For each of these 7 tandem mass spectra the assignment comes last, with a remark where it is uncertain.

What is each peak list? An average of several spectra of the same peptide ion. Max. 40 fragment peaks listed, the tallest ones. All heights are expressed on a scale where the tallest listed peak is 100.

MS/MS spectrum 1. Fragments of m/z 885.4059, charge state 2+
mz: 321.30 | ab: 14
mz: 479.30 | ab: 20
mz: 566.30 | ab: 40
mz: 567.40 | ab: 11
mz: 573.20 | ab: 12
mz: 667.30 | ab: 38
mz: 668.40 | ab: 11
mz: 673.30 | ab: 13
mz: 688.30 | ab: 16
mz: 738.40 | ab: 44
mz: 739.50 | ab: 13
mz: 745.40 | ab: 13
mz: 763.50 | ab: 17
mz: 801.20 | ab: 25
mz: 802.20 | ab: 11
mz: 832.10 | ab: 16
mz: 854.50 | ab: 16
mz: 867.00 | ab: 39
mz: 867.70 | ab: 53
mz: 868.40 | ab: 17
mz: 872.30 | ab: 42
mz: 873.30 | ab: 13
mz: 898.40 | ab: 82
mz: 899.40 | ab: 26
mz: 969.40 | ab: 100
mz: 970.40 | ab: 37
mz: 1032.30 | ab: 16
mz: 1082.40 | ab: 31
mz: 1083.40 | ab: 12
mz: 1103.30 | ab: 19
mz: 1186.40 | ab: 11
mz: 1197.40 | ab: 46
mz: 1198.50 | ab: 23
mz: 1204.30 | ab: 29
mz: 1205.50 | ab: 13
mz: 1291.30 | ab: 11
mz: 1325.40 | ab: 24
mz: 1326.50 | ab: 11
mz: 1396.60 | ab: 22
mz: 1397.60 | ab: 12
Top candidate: MLEAQDLAC(+57.02)ATSSASSK, very strong
Annotation: 321.30: y3+, 479.30: y5+, 566.30: y6+, 667.30: y7+, 738.40: y8+, 898.40: y9+, 969.40: y10+, 1082.40: y11+, 1197.40: y12+, 1325.40: y13+, 1396.60: y14+, 763.50: y15++, 573.20: b5+, 688.30: b6+, 801.20: b7+, 872.30: b8+, 1032.30: b9+, 1103.30: b10+, 1204.30: b11+, 1291.30: b12+, 1186.40: b11-H2O+, 567.40: y6+ iso1, 668.40: y7+ iso1, 739.50: y8+ iso1, 802.20: b7+ iso1, 873.30: b8+ iso1, 899.40: y9+ iso1, 970.40: y10+ iso1, 1083.40: y11+ iso1, 1198.50: y12+ iso1, 1205.50: b11+ iso1, 1326.50: y13+ iso1, 1397.60: y14+ iso1

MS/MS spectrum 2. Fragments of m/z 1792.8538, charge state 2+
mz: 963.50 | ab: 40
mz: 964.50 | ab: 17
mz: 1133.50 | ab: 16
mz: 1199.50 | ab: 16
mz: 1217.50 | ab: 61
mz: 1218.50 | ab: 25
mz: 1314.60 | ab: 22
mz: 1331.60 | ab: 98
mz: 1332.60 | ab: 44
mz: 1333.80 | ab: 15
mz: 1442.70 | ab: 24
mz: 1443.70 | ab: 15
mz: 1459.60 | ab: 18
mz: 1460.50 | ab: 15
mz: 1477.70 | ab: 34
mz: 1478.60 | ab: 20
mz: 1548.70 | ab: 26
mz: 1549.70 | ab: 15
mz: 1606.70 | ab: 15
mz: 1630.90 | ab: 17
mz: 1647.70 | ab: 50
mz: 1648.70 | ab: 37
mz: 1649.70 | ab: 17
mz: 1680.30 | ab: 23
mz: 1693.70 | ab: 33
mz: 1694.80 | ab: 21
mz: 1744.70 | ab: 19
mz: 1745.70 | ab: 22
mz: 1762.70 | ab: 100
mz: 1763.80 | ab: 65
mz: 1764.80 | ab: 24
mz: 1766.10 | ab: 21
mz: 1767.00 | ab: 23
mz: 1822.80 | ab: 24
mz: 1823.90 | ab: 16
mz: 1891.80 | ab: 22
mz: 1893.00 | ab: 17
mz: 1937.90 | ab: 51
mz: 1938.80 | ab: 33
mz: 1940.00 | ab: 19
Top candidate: KPVNSWTC(+57.02)EDFLAVDESFQPTAVGFAEALNNK, strong
Annotation: 963.50: y9+, 1133.50: y11+, 1331.60: y13+, 1606.70: y15+, 1693.70: y16+, 1822.80: y17+, 1937.90: y18+, 1630.90: y29++, 1680.30: y30++, 1217.50: b10+, 1477.70: b12+, 1548.70: b13+, 1647.70: b14+, 1762.70: b15+, 1891.80: b16+, 1314.60: y13-NH3+, 1442.70: y14-NH3+, 1199.50: b10-H2O+, 1459.60: b12-H2O+, 1744.70: b15-H2O+, 1745.70: b15-NH3+, 964.50: y9+ iso1, 1218.50: b10+ iso1, 1332.60: y13+ iso1, 1443.70: y14-NH3+ iso1, 1460.50: b12-H2O+ iso1, 1478.60: b12+ iso1, 1549.70: b13+ iso1, 1648.70: b14+ iso1, 1694.80: y16+ iso1, 1763.80: b15+ iso1, 1823.90: y17+ iso1, 1893.00: b16+ iso1, 1938.80: y18+ iso1

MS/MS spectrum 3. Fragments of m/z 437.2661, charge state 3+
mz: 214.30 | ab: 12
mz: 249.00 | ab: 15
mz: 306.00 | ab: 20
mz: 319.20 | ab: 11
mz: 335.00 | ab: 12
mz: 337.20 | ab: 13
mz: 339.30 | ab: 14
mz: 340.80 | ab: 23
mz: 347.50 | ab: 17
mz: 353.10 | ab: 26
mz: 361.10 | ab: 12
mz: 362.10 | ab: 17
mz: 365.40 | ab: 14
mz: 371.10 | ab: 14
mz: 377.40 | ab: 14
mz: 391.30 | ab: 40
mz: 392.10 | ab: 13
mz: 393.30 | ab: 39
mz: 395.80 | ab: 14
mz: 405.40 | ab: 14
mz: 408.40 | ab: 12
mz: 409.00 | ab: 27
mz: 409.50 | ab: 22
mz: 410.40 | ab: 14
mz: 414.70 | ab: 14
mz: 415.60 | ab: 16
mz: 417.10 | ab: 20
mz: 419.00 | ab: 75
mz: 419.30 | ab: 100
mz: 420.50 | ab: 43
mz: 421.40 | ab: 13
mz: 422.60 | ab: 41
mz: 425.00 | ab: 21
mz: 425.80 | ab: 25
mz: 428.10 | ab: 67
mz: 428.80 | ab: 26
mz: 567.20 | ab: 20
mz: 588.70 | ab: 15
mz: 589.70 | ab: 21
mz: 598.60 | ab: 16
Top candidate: LNVVAIEVPSLR, weak
Annotation: 306.00: b6++

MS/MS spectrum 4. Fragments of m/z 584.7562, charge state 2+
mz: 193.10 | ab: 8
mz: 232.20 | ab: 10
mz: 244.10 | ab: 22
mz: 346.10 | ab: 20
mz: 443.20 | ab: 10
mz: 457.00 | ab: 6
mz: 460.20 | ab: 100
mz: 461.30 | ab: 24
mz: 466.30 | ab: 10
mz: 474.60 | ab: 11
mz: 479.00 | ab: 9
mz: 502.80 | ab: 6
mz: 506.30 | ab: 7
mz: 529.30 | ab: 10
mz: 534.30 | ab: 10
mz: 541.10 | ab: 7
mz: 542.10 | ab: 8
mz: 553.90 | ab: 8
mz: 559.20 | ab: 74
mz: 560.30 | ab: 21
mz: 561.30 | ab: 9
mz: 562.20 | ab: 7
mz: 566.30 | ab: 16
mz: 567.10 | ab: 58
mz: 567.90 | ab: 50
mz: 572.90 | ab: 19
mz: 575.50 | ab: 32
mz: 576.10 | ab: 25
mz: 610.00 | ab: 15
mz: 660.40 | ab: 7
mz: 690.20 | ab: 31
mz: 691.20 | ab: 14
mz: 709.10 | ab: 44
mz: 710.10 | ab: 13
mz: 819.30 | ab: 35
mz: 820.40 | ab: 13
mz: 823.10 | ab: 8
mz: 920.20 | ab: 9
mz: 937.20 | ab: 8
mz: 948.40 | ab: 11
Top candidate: GYEEMVNNGR, very strong
Annotation: 232.20: y2+, 346.10: y3+, 460.20: y4+, 559.20: y5+, 690.20: y6+, 819.30: y7+, 948.40: y8+, 474.60: y8++, 479.00: b4+, 610.00: b5+, 709.10: b6+, 823.10: b7+, 937.20: b8+, 443.20: y4-NH3+, 541.10: y5-H2O+, 542.10: y5-NH3+, 920.20: b8-NH3+, 193.10: a2+, 575.50: precursor-H2O++, 461.30: y4+ iso1, 560.30: y5+ iso1, 710.10: b6+ iso1, 820.40: y7+ iso1

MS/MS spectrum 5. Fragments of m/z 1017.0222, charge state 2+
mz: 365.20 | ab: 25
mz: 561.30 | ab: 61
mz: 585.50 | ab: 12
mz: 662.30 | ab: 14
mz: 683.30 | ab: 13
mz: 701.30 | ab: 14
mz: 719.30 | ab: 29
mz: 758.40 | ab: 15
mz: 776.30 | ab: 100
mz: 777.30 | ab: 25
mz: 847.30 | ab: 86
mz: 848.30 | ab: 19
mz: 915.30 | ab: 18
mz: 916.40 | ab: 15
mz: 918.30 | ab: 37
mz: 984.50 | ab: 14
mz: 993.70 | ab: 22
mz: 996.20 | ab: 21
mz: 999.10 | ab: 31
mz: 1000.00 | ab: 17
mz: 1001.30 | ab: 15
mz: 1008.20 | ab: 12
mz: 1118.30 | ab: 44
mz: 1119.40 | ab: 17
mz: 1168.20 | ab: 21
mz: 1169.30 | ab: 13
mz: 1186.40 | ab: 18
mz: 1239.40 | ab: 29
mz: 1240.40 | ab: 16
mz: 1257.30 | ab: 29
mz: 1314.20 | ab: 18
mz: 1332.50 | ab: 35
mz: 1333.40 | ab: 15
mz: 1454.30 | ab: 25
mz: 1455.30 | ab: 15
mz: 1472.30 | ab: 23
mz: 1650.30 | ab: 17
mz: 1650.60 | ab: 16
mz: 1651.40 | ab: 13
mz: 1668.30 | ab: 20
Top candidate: LSWNTVDVVTAAGGTPVMSK, strong
Annotation: 365.20: y3+, 561.30: y5+, 662.30: y6+, 719.30: y7+, 776.30: y8+, 847.30: y9+, 918.30: y10+, 1118.30: y12+, 1332.50: y14+, 701.30: b6+, 915.30: b8+, 1186.40: b11+, 1257.30: b12+, 1001.30: y11-H2O+, 683.30: b6-H2O+, 996.20: b9-H2O+, 1239.40: b12-H2O+, 1650.60: b17-H2O+, 1008.20: precursor-H2O++, 777.30: y8+ iso1, 848.30: y9+ iso1, 1119.40: y12+ iso1, 1240.40: b12-H2O+ iso1, 1333.40: y14+ iso1, 1651.40: b17-H2O+ iso1

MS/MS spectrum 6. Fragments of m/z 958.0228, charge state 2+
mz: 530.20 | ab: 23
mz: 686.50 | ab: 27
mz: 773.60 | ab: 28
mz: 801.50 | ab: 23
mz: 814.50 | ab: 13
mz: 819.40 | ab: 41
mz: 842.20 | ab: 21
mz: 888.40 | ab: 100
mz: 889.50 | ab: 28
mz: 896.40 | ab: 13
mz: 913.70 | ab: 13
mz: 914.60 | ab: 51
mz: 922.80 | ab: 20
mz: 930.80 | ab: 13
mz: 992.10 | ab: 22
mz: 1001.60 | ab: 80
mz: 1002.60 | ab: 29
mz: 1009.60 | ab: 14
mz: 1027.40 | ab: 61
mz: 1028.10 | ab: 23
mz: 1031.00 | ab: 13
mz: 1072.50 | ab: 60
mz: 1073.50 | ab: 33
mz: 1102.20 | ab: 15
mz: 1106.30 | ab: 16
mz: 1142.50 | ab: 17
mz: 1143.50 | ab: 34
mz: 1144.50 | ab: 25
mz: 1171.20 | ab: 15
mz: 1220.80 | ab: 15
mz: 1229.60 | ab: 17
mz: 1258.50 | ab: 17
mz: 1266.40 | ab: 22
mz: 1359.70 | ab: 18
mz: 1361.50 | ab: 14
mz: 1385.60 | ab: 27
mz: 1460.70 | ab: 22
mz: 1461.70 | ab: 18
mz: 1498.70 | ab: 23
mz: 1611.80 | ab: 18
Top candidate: LIDITTDAAIDSGVLLER, very strong
Annotation: 530.20: y4+, 686.50: y6+, 773.60: y7+, 888.40: y8+, 1001.60: y9+, 1072.50: y10+, 1143.50: y11+, 1258.50: y12+, 1359.70: y13+, 1460.70: y14+, 914.60: b9+, 1027.40: b10+, 1142.50: b11+, 1229.60: b12+, 1385.60: b14+, 1498.70: b15+, 1611.80: b16+, 896.40: b9-H2O+, 1009.60: b10-H2O+, 889.50: y8+ iso1, 1002.60: y9+ iso1, 1073.50: y10+ iso1, 1144.50: y11+ iso1, 1461.70: y14+ iso1

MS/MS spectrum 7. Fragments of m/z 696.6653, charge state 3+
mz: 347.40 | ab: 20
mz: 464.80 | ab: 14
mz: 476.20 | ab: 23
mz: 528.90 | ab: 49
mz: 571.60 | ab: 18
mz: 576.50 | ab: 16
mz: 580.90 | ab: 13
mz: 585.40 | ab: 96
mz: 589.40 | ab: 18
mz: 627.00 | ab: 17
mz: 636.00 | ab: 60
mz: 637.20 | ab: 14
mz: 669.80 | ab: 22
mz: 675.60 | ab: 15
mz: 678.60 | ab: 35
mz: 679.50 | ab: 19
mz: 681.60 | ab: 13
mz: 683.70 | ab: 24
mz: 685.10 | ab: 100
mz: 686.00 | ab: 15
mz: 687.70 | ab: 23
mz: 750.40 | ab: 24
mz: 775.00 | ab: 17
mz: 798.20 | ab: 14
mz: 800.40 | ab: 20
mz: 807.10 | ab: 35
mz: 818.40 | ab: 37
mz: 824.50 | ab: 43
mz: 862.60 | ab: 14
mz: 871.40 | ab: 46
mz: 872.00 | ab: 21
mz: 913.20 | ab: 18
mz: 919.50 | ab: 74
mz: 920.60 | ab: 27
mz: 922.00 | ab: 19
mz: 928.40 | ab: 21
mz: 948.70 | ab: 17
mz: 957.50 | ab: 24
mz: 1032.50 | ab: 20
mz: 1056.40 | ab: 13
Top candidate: M(+15.99)RGEFYQQLTNDLETAR, very strong
Annotation: 476.20: y4+, 589.40: y5+, 818.40: y7+, 919.50: y8+, 1032.50: y9+, 580.90: y10++, 928.40: b7+, 464.80: b7++, 1056.40: b8+, 528.90: b8++, 585.40: b9++, 636.00: b10++, 750.40: b12++, 807.10: b13++, 871.40: b14++, 922.00: b15++, 957.50: b16++, 576.50: b9-H2O++, 627.00: b10-H2O++, 862.60: b14-H2O++, 920.60: y8+ iso1

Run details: The sample was sourced from Escherichia coli. Ions fragmented via CID. Fragment m/z values are accurate only to about 0.5.